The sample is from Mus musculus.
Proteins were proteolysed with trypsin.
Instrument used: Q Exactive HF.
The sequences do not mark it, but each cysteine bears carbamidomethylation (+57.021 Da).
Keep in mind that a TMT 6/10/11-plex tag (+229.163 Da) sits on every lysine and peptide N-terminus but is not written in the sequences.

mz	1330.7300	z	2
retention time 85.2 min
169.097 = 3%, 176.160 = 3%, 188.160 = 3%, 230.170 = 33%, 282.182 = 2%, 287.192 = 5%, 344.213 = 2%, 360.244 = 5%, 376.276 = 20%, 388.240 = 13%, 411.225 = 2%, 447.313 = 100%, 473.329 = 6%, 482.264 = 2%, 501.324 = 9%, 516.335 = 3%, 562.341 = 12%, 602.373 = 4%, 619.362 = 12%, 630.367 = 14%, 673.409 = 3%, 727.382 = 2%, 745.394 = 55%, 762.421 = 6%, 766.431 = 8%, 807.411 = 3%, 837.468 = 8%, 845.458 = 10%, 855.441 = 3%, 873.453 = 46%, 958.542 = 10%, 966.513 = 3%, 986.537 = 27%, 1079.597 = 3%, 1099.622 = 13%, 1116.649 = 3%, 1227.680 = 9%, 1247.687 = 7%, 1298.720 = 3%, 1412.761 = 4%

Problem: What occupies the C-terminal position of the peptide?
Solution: Lysine, K.

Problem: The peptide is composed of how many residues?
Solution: It has 21 residues.

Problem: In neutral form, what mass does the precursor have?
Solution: Neutral mass = 2 × (m/z − 1.00728) = 2659.445 Da.

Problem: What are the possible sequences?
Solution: GTLEDQIISANPLLEAFGN(deam)AK
Estimated probability: 99%

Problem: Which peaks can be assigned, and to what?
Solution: 376.276: y1, 447.313: y2, 562.341: y3, 619.362: y4, 766.431: y5, 837.468: y6, 966.513: y7, 1079.597: y8, 958.542: y16 2+, 287.192: b1, 388.240: b2, 501.324: b3, 630.367: b4, 745.394: b5, 873.453: b6, 986.537: b7, 1099.622: b8, 727.382: b5-H2O, 855.441: b6-H2O, 360.244: a2, 473.329: a3, 602.373: a4, 845.458: a6, 230.170: tag ion